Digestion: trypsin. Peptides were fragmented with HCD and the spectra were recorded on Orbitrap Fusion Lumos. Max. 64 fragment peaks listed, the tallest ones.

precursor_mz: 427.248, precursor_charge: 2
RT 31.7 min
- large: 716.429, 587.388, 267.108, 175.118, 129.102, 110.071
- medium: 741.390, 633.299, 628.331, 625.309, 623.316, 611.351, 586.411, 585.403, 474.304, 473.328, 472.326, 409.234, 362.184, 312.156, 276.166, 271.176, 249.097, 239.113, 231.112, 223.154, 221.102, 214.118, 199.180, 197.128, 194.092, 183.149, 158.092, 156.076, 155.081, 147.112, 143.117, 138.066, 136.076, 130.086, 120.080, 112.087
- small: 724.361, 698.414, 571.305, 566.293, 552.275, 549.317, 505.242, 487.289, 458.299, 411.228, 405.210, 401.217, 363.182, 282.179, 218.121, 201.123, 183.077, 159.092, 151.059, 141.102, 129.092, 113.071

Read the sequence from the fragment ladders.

The precursor has m/z 427.248 and charge 2+, which gives a neutral mass of 852.481 Da.

y ions, from the C-terminus, starting at water plus a proton (19.018):
y1 175.118: +156.100 = R
y? 474.304: +299.186 = unidentified residues
y? 587.388: +113.084 = L/I
y? 716.429: +129.041 = E
Spacing between the final y ion and MH+: 137.06 = H

b series, read from the N-terminus, starting from a proton (1.007):
b2 267.108: +266.101 = maybe E + H; order not shown
b? 566.293: +299.185 = unidentified residues
End of the b ladder to MH+ - H2O: 269.19 = maybe L/I + R; order not shown

Between the cleavages of b 566.293 and y 474.304, by the precursor mass: 186.10 = maybe S + V; order not shown
Between the cleavages of b 566.293 and y 175.118, by the precursor mass: 113.08 = L/I

That gives HEL<gap 186.10>LR; these steps do not settle the rest. L is written for L/I.

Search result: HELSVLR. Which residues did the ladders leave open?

- SV: calculated 186.100, observed 186.10
Calculated mass 852.482 Da; observed 852.481 Da.

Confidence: firm
Explained peaks: immonium H (110.07); immonium R-NH3 (112.09); y1-NH3 (158.09); y1 (175.12); internal-LS (201.12); a2 (239.11); b2-H2O (249.10); b2 (267.11); y2-NH3 (271.18); b3-H2O (362.18); y4 (474.30); b5 (566.29); y5 (587.39); y6-H2O (698.41); y6 (716.43)